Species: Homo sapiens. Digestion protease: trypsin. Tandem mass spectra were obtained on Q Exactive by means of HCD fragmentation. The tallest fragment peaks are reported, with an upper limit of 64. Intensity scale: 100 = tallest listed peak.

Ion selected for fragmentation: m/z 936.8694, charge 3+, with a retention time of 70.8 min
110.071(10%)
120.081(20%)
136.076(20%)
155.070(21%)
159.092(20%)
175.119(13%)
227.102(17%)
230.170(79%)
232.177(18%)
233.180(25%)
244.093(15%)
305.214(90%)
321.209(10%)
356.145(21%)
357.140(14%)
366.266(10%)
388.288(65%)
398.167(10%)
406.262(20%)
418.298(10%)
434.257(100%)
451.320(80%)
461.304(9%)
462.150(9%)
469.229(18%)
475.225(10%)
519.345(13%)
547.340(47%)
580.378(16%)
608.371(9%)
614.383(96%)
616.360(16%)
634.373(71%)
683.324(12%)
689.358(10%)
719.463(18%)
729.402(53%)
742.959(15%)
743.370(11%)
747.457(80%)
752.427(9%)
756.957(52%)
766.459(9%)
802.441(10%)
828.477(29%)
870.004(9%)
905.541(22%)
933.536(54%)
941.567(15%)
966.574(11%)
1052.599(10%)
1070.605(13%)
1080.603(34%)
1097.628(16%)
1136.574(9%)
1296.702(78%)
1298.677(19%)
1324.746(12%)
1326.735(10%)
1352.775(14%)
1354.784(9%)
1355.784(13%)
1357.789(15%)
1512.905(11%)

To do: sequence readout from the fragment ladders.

The precursor's neutral mass is 2807.586 Da, given m/z 936.8694 and charge 3+.

y-ion ladder, read starting at the C-terminus, from H2O plus a proton (19.018):
y1 451.320: +432.302 = K(+304.21)
y2 614.383: +163.063 = Y
y4 828.477: +214.094 = a mass that would fit D + V
y5 941.567: +113.090 = L/I
y6 1070.605: +129.038 = E
y8 1296.702: +226.097 = a mass that would fit E + P
MH+ exceeds the last y ion by 1511.89, corresponding to a stretch that the mass alone does not identify

b ladder from the N-terminus, baseline proton = 1.007:
b1 434.257: +433.250 = E with the terminal +304.21
b2 547.340: +113.083 = L/I
b3 634.373: +87.033 = S
b4 747.457: +113.084 = L/I
b5 933.536: +186.079 = W
b6 1080.603: +147.067 = F
b7 1512.905: +432.302 = K(+304.21)

Together the steps give (tmtpro)-ELSLWFK(tmtpro)<226.097>EL<214.094>YK(tmtpro), with each open stretch written as its mass. L stands for leucine or isoleucine, which have the same mass.

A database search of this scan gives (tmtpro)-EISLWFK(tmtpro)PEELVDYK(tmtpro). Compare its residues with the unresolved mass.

226.097: PE, 226.095 by calculation
214.094: VD, 214.095 by calculation
Whole peptide: calculated 2807.593 Da, measured 2807.586.

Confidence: 0.99
Peak assignments: b1 (434.257); y2 (614.383); tag ion (305.214); b4 (747.457); y1 (451.320); y8 (1296.702); b3 (634.373); b5 (933.536); b7(2+) (756.957); b2 (547.340); b6 (1080.603); y4 (828.477); a5 (905.541); int(PEE) (356.145); W immonium (159.092); Y immonium (136.076); F immonium (120.081); a1 (406.262); a4 (719.463); int(PEEL) (469.229); int(PE) (227.102); int(FK(tmtpro)) (580.378); b3-H2O (616.360); y5 (941.567); a2 (519.345); y6 (1070.605); int(PEELVD) (683.324); b7 (1512.905); y6-H2O (1052.599); int(WFK(tmtpro)) (766.459); b9(2+) (870.004)